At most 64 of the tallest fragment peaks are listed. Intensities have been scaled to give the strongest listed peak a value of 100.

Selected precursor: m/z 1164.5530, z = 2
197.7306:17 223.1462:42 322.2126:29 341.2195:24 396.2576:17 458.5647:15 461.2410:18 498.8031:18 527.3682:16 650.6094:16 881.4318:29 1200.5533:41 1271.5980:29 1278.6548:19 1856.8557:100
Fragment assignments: 461.24 [y5] | 881.43 [y9] | 1200.55 [y12] | 1271.60 [y13] | 1856.86 [y18] | 341.22 [b4]
Candidate peptides: {"ALVGMPTC[+57.0215]NIAGFDSGYIGEGAK": "90%"}
Formula: C101H158N26O33S2 | Calculated mass: 2327.0926 Da | Mass error: -0.5 ppm | Intensity explained: 56% | Backbone bonds with an ion: 6 of 22 | From protein: Putative peptidase M20 (NVIE_028190, A0A060HNP7) | Position in protein: 320-342 | Observed mass: 2327.091 Da

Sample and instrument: Organism: Nitrososphaera viennensis EN76. Experimental condition: strain: EN76; material: cells; treatment: copper limitation (TETA chelator); time: 13 days; extract: TRIzol protein extract. The protease used was trypsin. MS used: Q Exactive Plus. The software merged each recognised isotope cluster into one peak at charge 1.